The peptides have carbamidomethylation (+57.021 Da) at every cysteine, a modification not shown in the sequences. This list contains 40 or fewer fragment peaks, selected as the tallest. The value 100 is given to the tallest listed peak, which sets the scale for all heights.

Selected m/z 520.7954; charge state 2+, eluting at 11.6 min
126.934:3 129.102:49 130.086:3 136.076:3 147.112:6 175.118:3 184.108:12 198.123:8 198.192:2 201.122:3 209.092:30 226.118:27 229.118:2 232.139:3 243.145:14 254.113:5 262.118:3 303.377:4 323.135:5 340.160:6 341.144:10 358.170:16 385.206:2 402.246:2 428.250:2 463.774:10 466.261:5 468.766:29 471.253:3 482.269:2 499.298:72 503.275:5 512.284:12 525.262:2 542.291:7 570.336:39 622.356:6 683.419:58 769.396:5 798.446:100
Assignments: 175.12 y1 | 201.12 int(DL-CO) | 226.12 b2-NH3 | 229.12 int(DL) | 232.14 y2 | 243.15 b2 | 340.16 b3-H2O | 341.14 b3-NH3 | 358.17 b3 | 402.25 y4 | 428.25 int(KDLA) | 463.77 y9 2+ | 471.25 b4 | 482.27 y5-NH3 | 499.30 y5 | 512.28 parent-NH3 2+ | 525.26 b5-NH3 | 542.29 b5 | 570.34 y6 | 683.42 y7 | 798.45 y8
Best candidate: NKDLAPGIGR
Confidence: secure, 99%
Modifications: none | Molecular formula: C44H77N15O14 | Calculated monoisotopic mass: 1039.5774 Da | Bond coverage: 8 of 9 | Taxon: Stylophora pistillata | Observed mass: 1039.576 Da | Stretches of unproven order: G7-I8

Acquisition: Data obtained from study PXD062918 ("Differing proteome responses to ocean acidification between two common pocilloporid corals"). Species sampled: Stylophora pistillata. The sample: material: whole body tissue; treatment: seawater pCO2 ~940 ppm; time: 62 days; medium: seawater at 28 C; method: Q Exactive HF, label-free. Protein cleavage by trypsin. Fragment ions were generated by HCD.